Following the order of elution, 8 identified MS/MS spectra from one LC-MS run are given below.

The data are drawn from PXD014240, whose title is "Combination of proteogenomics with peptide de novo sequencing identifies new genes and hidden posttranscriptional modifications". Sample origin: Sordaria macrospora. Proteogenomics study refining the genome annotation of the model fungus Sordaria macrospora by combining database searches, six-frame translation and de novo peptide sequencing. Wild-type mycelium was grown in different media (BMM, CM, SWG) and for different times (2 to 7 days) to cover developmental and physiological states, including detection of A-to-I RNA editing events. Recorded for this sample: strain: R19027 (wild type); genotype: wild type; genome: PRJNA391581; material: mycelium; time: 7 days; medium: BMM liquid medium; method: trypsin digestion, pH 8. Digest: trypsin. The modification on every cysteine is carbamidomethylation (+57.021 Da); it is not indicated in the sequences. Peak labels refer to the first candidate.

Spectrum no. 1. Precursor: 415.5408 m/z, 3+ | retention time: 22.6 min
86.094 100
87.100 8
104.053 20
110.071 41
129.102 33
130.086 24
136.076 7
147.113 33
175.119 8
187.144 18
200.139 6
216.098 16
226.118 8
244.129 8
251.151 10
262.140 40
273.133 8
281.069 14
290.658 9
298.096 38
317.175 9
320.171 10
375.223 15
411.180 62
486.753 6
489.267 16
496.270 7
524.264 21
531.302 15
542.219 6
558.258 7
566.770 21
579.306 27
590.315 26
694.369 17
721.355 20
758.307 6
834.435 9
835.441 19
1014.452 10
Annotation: 411.180 -> b(3), 110.071 -> imm(H), 262.140 -> y(2), 298.096 -> int. CH, 147.113 -> y(1), 129.102 -> y(1)-H2O, 590.315 -> y(5), 130.086 -> y(1)-NH3, 524.264 -> b(4), 104.053 -> imm(M), 721.355 -> y(6), 489.267 -> y(4), 216.098 -> int. TN, 375.223 -> y(3), 251.151 -> int. HL, 834.435 -> y(7), 244.129 -> y(2)-H2O, 496.270 -> a(4), 542.219 -> int. CHLM
Sequence: LCHLMTNIDK
Confidence in the match: 99%
Formula: C52H89N15O16S2
Monoisotopic mass: 1243.6053 Da
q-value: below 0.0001

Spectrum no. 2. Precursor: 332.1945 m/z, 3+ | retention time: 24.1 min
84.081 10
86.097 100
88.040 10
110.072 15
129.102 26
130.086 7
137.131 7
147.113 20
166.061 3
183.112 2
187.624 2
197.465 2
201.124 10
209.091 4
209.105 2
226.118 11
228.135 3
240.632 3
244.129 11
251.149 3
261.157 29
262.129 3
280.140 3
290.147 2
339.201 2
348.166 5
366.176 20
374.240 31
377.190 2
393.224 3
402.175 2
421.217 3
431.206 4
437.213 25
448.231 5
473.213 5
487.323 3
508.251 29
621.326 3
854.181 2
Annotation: 86.097 -> imm(L/I), 374.240 -> y(3), 261.157 -> y(2), 508.251 -> b(5), 129.102 -> y(1)-H2O, 437.213 -> b(4), 147.113 -> y(1), 366.176 -> b(3), 110.072 -> imm(H), 244.129 -> y(2)-NH3, 88.040 -> a(1), 84.081 -> imm(K-NH3), 201.124 -> a(2), 130.086 -> y(1)-NH3, 348.166 -> b(3)-H2O, 487.323 -> y(4), 228.135 -> int. LN, 280.140 -> int. HAA, 393.224 -> int. IHAA, 251.149 -> int. IH, 187.624 -> y(3)²⁺, 209.105 -> int. HA
Sequence: DIHAAILNK
Confidence in the match: 99%
Formula: C44H75N13O13
Monoisotopic mass: 993.5607 Da
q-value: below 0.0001

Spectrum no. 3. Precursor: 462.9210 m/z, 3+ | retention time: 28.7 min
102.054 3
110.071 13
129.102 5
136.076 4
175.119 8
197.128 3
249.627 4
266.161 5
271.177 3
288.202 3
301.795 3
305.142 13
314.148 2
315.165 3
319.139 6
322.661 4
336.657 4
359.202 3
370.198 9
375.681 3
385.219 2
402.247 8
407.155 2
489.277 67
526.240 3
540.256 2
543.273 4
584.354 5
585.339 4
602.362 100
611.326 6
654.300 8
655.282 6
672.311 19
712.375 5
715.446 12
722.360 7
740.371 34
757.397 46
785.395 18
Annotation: 602.362 -> y(5), 489.277 -> y(4), 757.397 -> a(6), 672.311 -> b(5), 785.395 -> b(6), 110.071 -> imm(H), 715.446 -> y(6), 175.119 -> y(1), 654.300 -> b(5)-H2O, 402.247 -> y(3), 655.282 -> b(5)-NH3, 584.354 -> y(5)-H2O, 266.161 -> b(2), 336.657 -> b(5)²⁺, 585.339 -> y(5)-NH3, 136.076 -> imm(Y), 543.273 -> b(4), 271.177 -> y(2)-NH3, 102.054 -> imm(E), 526.240 -> b(4)-NH3, 315.165 -> int. LSN, 288.202 -> y(2), 407.155 -> int. YNE, 385.219 -> y(3)-NH3
Sequence: HKYNEILSNLR
Confidence in the match: 99%
Formula: C61H99N19O18
Monoisotopic mass: 1385.7415 Da
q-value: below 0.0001

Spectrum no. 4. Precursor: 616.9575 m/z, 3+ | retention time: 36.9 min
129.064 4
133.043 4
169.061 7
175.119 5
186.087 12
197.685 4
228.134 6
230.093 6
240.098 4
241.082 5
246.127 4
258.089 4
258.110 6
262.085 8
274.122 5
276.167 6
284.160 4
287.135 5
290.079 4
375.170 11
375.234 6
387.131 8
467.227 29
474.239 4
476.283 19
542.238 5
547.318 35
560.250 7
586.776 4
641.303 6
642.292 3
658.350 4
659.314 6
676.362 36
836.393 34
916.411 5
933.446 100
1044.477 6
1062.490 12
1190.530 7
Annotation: 933.446 -> y(8), 676.362 -> y(6), 547.318 -> y(5), 836.393 -> y(7), 467.227 -> y(8)²⁺, 476.283 -> y(4), 1062.490 -> y(9), 186.087 -> b(2), 375.170 -> int. TCL, 262.085 -> int. TC, 387.131 -> int. EPC, 560.250 -> b(5), 169.061 -> b(2)-NH3, 276.167 -> y(2), 228.134 -> int. VQ, 641.303 -> b(6)-H2O, 230.093 -> int. PC-CO, 1044.477 -> y(9)-H2O, 659.314 -> b(6), 375.234 -> y(3), 258.110 -> int. QE, 916.411 -> b(8), 274.122 -> int. CL, 287.135 -> b(3), 175.119 -> y(1), 542.238 -> b(5)-H2O, 240.098 -> int. QE-H2O, 246.127 -> int. CL-CO, 290.079 -> int. CE, 658.350 -> y(6)-H2O, 474.239 -> int. TCLV, 258.089 -> int. PC, 133.043 -> imm(C(cam)), 586.776 -> y(10)-H2O²⁺, 642.292 -> b(6)-NH3
Sequence: GQTCLVQEPCEATVTR
Confidence in the match: 99%
Formula: C74H125N23O28S2
Monoisotopic mass: 1847.8506 Da
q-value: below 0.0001

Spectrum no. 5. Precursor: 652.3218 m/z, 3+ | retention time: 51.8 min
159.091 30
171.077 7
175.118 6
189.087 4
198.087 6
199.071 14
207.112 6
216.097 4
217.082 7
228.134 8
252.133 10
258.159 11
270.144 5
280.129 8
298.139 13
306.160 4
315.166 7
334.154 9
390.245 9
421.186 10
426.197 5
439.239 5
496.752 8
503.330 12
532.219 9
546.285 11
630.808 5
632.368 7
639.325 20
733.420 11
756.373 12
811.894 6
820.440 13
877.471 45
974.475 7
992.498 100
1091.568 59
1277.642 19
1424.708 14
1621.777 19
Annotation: 992.498 -> b(10), 1424.708 -> y(14), 496.752 -> b(10)²⁺, 974.475 -> b(10)-H2O, 315.166 -> int. GGSL, 198.087 -> b(3)-H2O, 175.118 -> y(1), 811.894 -> b(17)²⁺, 216.097 -> b(3)
Sequence: TGGSLDSAFRGRGAMSASAR
Confidence in the match: 90%
Formula: C78H131N29O28S
Monoisotopic mass: 1953.9439 Da
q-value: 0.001
Probable second peptide in the scan: ESVQSFWVNGSTEISKR (3+, m/z 652.00): 217.082 -> b(2), 390.245 -> y(3), 503.330 -> y(4), 733.420 -> y(6), 877.471 -> y(8)

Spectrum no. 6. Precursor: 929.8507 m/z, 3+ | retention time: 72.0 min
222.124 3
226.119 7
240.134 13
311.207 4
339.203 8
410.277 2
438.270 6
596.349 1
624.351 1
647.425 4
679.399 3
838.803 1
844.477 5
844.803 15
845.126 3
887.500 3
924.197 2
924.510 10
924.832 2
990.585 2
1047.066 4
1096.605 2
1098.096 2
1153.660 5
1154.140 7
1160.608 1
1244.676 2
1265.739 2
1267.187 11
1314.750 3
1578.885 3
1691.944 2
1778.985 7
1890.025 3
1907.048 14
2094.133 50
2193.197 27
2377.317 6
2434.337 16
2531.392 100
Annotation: 1907.048 -> y(17), 240.134 -> b(2)-H2O, 339.203 -> b(7)-H2O²⁺, 1778.985 -> y(16), 438.270 -> y(8)-H2O²⁺, 1047.066 -> y(18)²⁺, 1890.025 -> y(17)-NH3, 1314.750 -> y(12), 1578.885 -> y(14), 679.399 -> y(6), 1691.944 -> y(15), 1096.605 -> y(19)²⁺, 990.585 -> y(9), 596.349 -> b(6)
Sequence: EKPGALVWQSITYPINPLTPGPRPR
Confidence in the match: 90%
Formula: C129H203N35O34
Monoisotopic mass: 2786.5232 Da
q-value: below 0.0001

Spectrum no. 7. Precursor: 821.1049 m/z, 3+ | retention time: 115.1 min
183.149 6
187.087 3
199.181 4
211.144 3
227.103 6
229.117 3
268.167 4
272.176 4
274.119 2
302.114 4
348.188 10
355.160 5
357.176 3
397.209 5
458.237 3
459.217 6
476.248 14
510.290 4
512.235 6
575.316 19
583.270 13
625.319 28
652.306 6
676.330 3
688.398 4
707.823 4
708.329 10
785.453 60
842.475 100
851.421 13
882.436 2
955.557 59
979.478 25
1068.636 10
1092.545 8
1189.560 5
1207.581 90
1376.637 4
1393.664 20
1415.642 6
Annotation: 842.475 -> y(9), 1207.581 -> b(11), 785.453 -> y(8), 955.557 -> y(10), 625.319 -> b(6), 979.478 -> b(9), 1393.664 -> b(12), 575.316 -> y(6), 476.248 -> y(5), 583.270 -> int. PEQLD, 851.421 -> b(8), 1068.636 -> y(11), 348.188 -> y(4), 1092.545 -> b(10), 459.217 -> y(5)-NH3, 512.235 -> int. PADLD, 183.149 -> a(2), 227.103 -> int. PE, 1189.560 -> b(11)-H2O, 355.160 -> int. PEQ, 397.209 -> b(4), 302.114 -> int. DW, 268.167 -> int. LGP, 510.290 -> b(5), 688.398 -> y(7), 1376.637 -> b(12)-NH3, 458.237 -> y(5)-H2O, 211.144 -> b(2), 229.117 -> int. DL, 357.176 -> int. QLD, 274.119 -> int. DW-CO
Sequence: LPADLDPEQLDWILGPIVQSGGK
Confidence in the match: 99%
Formula: C112H177N27O35
Monoisotopic mass: 2460.2900 Da
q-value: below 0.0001

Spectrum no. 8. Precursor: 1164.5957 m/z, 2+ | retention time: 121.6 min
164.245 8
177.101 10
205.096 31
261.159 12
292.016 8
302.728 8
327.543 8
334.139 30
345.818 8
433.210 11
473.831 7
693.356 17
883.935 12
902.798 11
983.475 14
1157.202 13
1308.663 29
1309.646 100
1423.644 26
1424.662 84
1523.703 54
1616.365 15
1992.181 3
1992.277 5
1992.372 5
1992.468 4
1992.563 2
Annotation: 205.096 -> b(2), 334.139 -> b(3), 1308.663 -> y(11), 693.356 -> b(6), 983.475 -> y(8), 433.210 -> b(4), 177.101 -> a(2)
Sequence: GFEVLFLVDPIDEYAMTQLK
Confidence in the match: 90%
Formula: C109H166N22O32S
Monoisotopic mass: 2327.1759 Da
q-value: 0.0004